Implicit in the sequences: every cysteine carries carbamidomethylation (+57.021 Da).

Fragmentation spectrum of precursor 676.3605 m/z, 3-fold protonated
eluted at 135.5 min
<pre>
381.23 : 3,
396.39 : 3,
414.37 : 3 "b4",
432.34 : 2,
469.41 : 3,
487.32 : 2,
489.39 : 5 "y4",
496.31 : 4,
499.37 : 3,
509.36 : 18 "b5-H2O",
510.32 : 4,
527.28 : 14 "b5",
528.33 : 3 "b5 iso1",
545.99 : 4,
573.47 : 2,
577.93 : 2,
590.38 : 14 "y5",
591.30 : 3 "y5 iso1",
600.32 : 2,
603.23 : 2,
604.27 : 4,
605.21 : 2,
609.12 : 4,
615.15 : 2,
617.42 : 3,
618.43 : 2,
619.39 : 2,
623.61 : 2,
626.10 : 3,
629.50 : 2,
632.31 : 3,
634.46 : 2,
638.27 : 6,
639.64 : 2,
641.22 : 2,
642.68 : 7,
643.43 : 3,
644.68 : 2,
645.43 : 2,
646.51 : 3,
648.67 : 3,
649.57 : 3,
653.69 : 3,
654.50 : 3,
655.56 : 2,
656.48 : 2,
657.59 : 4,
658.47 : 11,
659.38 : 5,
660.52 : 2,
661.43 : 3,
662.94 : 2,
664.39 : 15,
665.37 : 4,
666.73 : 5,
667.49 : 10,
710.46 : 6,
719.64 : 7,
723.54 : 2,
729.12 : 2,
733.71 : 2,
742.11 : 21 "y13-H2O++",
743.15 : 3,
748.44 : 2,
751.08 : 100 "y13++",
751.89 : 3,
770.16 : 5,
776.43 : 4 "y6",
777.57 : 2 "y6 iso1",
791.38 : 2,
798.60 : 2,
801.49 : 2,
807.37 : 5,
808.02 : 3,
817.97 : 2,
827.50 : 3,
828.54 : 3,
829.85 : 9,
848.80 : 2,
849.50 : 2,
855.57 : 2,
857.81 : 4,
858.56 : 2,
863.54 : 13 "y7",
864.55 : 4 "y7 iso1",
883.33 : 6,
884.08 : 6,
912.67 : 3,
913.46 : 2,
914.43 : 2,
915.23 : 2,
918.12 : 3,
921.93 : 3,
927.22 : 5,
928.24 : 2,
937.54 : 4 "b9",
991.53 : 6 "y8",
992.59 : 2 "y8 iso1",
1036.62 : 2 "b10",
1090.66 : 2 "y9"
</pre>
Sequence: AIQTLPQNAVQSWTNLSR
Confidence: very high
Lower-ranked matches: nothing close
PTMs: none
Precursor error: +0.0 ppm
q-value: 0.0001
Stretches of unproven order: A1-T4, P6-A9, N15-R18

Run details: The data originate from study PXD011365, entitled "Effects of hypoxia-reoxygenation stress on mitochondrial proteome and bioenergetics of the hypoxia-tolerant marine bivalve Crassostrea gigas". Sample source (organism): Magallana gigas. Sample details: material: gill mitochondria; extract: phosphoprotein-enriched mitochondrial proteins. Digestion protease: trypsin. Acquired with CID fragmentation. The fragment scans are low resolution (about ±0.5 m/z).